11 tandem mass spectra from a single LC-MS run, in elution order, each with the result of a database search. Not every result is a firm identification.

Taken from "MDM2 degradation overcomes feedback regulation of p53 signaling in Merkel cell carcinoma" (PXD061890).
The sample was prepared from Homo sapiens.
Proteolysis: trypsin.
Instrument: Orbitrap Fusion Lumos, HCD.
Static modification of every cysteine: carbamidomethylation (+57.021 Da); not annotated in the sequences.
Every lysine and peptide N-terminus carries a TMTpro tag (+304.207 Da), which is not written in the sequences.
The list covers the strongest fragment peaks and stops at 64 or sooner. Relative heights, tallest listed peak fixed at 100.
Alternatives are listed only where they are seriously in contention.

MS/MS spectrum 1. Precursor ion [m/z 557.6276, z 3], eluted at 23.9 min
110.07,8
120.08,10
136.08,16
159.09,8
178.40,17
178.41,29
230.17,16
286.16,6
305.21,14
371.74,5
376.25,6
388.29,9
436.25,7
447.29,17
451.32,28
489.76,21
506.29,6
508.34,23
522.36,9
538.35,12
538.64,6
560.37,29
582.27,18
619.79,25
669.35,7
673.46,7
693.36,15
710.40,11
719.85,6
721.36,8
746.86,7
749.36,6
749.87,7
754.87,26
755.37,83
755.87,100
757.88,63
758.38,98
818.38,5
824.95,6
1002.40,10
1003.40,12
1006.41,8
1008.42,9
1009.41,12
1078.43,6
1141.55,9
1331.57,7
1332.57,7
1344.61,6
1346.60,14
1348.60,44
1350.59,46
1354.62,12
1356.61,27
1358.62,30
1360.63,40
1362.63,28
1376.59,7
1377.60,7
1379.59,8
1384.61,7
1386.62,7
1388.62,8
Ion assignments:
451.32  y1
508.34  y2
489.76  y6^2
436.25  b1
693.36  b3
136.08  imm. Y
305.21  tag ion
Matches:
1. MQELYGDGK and a sodium ion in place of a proton (+21.982 Da), position not fixed by the fragments	30%

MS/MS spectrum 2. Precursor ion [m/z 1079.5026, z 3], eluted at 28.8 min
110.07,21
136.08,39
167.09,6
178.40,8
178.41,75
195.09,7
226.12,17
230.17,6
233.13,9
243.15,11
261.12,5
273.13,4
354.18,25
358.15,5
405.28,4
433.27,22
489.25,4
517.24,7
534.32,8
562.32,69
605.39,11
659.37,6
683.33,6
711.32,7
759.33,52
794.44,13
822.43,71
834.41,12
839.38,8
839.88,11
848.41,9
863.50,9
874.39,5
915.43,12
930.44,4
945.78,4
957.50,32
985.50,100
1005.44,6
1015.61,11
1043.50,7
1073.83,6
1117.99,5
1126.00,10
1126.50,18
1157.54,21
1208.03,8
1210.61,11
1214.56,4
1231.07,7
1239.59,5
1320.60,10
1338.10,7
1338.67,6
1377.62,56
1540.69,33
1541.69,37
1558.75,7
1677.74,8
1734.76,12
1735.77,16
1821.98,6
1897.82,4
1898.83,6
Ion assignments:
759.33  y6
915.43  y7
1043.50  y8
1157.54  y9
1320.60  y10
1377.62  y11
1540.69  y12
1677.74  y13
839.38  y13^2
1734.76  y14
1897.82  y15
1126.00  y18^2
433.27  b1
562.32  b2
659.37  b3
822.43  b4
985.50  b5
1210.61  b7
1338.67  b8
1558.75  b10
848.41  b11^2
405.28  a1
534.32  a2
794.44  a4
957.50  a5
167.09  internal-GH-CO
195.09  internal-GH
226.12  internal-PQ
233.13  internal-PY-CO
261.12  internal-PY
354.18  internal-PQQ
358.15  internal-YGH
517.24  internal-YPQQ
711.32  internal-PQQYGH
110.07  imm. H
136.08  imm. Y
839.88  y13^2+i
1126.50  y18^2+i
1541.69  y12+i
1735.77  y14+i
1898.83  y15+i
Matches:
1. QEPYYPQQYGHYGYNQRPPYGYY isolated at M+1	99%
Theoretical neutral mass: 3234.4796 Da
Intensity explained: 79%
Order taken from the database: P6-Q7, P18-Y23

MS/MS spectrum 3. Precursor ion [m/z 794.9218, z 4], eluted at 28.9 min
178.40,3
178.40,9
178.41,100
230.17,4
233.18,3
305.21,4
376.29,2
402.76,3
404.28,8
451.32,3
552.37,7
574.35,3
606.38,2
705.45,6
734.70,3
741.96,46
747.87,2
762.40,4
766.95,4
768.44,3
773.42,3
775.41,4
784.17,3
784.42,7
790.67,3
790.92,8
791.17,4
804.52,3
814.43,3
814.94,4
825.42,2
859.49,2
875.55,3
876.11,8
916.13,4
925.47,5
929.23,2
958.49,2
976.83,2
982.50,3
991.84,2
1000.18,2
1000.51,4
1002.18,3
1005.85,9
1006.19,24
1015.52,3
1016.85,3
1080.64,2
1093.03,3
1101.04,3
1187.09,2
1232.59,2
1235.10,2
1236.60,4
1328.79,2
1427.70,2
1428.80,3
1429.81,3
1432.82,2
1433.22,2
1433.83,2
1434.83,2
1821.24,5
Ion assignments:
451.32  y1
552.37  y2
768.44  y4
814.43  y11^2
1101.04  y17^2
1187.09  y19^2
404.28  b1
606.38  b3
705.45  b4
804.52  b5
875.55  b6
376.29  a1
790.67  precursor-NH3^4
305.21  tag ion
790.92  precursor-NH3^4+i
791.17  precursor-NH3^4+2i
814.94  y11^2+i
Matches:
1. VTTVVATPGQGPDRPQEVSYTDTK and a sodium ion in place of a proton (+21.982 Da), position not fixed by the fragments	40%

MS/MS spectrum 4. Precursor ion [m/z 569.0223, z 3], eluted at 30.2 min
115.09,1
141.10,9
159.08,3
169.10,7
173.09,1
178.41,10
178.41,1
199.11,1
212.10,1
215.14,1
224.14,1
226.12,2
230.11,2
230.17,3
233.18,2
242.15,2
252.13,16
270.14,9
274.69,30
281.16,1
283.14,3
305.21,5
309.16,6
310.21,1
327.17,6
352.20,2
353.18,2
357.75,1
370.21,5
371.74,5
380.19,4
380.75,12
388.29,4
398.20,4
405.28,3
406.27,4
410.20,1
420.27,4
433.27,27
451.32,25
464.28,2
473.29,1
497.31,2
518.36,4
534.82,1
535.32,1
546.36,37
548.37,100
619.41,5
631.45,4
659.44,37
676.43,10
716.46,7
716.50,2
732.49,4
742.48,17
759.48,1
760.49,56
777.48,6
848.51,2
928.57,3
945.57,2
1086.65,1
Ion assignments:
451.32  y1
548.37  y2
274.69  y2^2
619.41  y3
310.21  y3^2
676.43  y4
777.48  y5
848.51  y6
945.57  y7
473.29  y7^2
433.27  b1
546.36  b2
659.44  b3
760.49  b4
928.57  b6
1086.65  b8
464.28  y7-H2O^2
742.48  b4-H2O
405.28  a1
518.36  a2
631.45  a3
732.49  a4
141.10  internal-PA-CO
159.08  internal-TG
169.10  internal-PA
173.09  internal-AT
199.11  internal-TP
212.10  internal-ATG-H2O
215.14  internal-LT
226.12  internal-GAP
230.11  internal-ATG
252.13  internal-TPA-H2O
270.14  internal-TPA
327.17  internal-PATG
398.20  internal-PATGA
305.21  tag ion
Matches:
1. QLLTPATGAPK	99%
Theoretical neutral mass: 1704.0431 Da
Intensity explained: 84%
Order taken from the database: none

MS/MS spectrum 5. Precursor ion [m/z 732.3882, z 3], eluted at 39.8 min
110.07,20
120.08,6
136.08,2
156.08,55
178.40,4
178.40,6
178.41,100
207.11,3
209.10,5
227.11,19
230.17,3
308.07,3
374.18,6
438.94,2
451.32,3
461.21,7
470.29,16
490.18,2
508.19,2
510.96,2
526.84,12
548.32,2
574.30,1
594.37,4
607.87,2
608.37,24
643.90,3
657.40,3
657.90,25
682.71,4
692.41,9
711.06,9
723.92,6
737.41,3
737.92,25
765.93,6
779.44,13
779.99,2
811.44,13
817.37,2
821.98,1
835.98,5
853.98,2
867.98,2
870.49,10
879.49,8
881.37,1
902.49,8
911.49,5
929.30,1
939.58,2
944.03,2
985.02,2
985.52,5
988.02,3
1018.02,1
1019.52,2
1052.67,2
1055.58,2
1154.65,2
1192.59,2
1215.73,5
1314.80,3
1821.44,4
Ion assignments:
156.08  y1
227.11  y2
374.18  y3
461.21  y4
574.30  y5
881.37  y7
939.58  b3
470.29  b3^2
1052.67  b4
526.84  b4^2
1215.73  b5
608.37  b5^2
1314.80  b6
657.90  b6^2
737.92  b7^2
811.44  b8^2
867.98  b9^2
911.49  b10^2
985.02  b11^2
209.10  y2-H2O
817.37  y7-CH4SO
1192.59  y10-CH4SO
902.49  b10-H2O^2
711.06  precursor-CH4SO^3
308.07  internal-CM[Oxidation]
508.19  internal-CM[Oxidation]IS
110.07  imm. H
120.08  imm. F
136.08  imm. Y
Matches:
1. KSDIYVCM[Oxidation]ISFAH	99%
Theoretical neutral mass: 2194.1412 Da
Intensity explained: 56%
Order taken from the database: K1-D3

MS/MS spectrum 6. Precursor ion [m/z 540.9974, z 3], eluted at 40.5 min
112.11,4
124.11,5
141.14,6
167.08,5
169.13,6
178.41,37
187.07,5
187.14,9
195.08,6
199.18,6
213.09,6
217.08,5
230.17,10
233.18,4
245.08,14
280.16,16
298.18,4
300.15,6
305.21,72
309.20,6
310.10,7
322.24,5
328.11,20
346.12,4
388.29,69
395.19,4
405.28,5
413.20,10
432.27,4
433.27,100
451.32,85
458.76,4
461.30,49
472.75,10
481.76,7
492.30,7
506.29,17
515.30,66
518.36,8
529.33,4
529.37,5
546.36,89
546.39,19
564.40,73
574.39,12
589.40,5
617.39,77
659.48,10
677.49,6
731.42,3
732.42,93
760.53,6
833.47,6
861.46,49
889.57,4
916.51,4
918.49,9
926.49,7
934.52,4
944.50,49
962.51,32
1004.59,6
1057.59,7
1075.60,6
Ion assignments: none
Matches: no peptide assigned

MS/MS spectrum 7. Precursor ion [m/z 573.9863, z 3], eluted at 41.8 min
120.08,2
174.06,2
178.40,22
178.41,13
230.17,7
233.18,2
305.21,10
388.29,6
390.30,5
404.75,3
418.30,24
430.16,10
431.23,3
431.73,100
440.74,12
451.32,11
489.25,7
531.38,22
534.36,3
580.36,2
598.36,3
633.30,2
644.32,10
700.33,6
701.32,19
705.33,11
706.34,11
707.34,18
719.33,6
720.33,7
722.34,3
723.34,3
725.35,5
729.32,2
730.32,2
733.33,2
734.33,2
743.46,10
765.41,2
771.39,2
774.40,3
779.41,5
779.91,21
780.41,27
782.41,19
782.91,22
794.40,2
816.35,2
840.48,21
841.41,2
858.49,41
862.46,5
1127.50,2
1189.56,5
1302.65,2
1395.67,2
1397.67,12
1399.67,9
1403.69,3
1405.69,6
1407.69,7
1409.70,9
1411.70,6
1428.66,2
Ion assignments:
451.32  y1
765.41  y3
862.46  y4
431.73  y4^2
489.25  y5^2
1189.56  y7
1302.65  y8
418.30  b1
531.38  b2
743.46  b4
858.49  b5
840.48  b5-H2O
390.30  a1
305.21  tag ion
Matches:
1. LLPDDPYEK, carrying a sodium ion in place of a proton (+21.982 Da) at an undetermined site	90%

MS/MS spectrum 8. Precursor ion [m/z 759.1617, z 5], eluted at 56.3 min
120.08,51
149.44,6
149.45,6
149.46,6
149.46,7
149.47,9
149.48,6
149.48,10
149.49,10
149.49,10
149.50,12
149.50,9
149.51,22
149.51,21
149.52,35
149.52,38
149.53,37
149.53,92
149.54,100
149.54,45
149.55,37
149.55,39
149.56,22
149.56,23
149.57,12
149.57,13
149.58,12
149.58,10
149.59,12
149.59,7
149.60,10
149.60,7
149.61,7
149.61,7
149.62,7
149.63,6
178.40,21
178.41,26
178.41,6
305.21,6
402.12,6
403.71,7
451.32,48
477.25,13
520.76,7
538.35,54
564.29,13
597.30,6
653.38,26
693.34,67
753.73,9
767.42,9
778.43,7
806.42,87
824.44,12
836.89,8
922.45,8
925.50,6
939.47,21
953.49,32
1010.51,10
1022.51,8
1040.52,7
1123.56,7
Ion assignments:
451.32  y1
538.35  y2
653.38  y3
767.42  y4
824.44  y5
939.47  y6
1010.51  y7
564.29  b3
693.34  b4
806.42  b5
953.49  b6
1040.52  b7
922.45  y6-NH3
1022.51  b7-H2O
1123.56  b8-H2O
778.43  a5
925.50  a6
402.12  internal-N[Deamidated]GND
120.08  imm. F
305.21  tag ion
Matches:
1. GSDELFSTCVTNGPFIM[Oxidation]SSNSASAAN[Deamidated]GNDSK isolated at M+1	90%
Theoretical neutral mass: 3789.7595 Da
Intensity explained: 37%
Order taken from the database: G1-D3, T8-A24

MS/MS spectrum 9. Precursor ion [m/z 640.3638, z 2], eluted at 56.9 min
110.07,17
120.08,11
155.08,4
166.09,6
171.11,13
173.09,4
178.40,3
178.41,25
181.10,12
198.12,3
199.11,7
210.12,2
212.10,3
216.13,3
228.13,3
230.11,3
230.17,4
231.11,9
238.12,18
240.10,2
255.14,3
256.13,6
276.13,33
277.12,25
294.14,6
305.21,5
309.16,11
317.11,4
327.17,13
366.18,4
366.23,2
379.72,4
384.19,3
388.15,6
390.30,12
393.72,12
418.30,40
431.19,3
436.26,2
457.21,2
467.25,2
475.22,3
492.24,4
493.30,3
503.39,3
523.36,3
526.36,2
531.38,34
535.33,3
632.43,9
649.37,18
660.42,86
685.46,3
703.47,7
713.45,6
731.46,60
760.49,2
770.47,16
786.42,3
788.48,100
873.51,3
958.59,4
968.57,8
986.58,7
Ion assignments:
166.09  y1
294.14  y2
492.24  y4
418.30  b1
531.38  b2
660.42  b3
731.46  b4
788.48  b5
986.58  b7
276.13  y2-H2O
277.12  y2-NH3
475.22  y4-NH3
713.45  b4-H2O
770.47  b5-H2O
968.57  b7-H2O
390.30  a1
503.39  a2
632.43  a3
703.47  a4
760.49  a5
958.59  a7
155.08  internal-GP
171.11  internal-PT-CO
181.10  internal-PT-H2O
199.11  internal-PT
212.10  internal-TQ-H2O
230.11  internal-TQ
238.12  internal-GPT-H2O
256.13  internal-GPT
309.16  internal-PTQ-H2O
327.17  internal-PTQ
384.19  internal-GPTQ
120.08  imm. F
305.21  tag ion
Matches:
1. LLEAGPTQF	99%
Theoretical neutral mass: 1278.7144 Da
Intensity explained: 79%
Order taken from the database: P6-T7

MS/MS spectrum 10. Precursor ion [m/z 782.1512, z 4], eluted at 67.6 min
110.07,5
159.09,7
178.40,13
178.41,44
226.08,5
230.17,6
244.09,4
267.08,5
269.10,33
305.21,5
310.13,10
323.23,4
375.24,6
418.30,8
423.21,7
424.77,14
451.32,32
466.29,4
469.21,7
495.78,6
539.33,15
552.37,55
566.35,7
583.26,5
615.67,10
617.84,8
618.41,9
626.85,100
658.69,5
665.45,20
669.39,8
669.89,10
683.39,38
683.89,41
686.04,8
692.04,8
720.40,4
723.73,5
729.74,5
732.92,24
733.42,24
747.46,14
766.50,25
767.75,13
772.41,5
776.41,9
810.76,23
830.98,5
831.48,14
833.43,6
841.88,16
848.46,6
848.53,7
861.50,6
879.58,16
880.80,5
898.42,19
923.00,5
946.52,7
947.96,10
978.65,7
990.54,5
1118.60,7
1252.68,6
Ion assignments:
451.32  y1
566.35  y2
841.88  y12^2
898.42  y13^2
947.96  y14^2
418.30  b1
618.41  b3
747.46  b4
861.50  b5
990.54  b6
1118.60  b7
159.09  imm. W
305.21  tag ion
Matches:
1. ISIENEQLVIGSYSQPSDSWDK with a sodium ion in place of a proton (+21.982 Da); the site is not settled	90%

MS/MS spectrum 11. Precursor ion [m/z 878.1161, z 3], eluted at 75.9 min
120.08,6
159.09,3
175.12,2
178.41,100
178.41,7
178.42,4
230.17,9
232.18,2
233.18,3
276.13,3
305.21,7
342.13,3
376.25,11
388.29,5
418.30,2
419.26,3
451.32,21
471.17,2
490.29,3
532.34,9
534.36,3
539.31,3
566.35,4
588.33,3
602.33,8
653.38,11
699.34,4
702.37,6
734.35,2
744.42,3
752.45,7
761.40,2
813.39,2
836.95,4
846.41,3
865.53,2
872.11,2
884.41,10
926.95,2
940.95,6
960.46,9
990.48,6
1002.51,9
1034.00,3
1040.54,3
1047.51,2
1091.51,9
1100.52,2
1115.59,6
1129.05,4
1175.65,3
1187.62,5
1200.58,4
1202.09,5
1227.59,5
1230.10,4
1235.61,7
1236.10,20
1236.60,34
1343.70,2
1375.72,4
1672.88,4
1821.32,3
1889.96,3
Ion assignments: none
Matches: no peptide assigned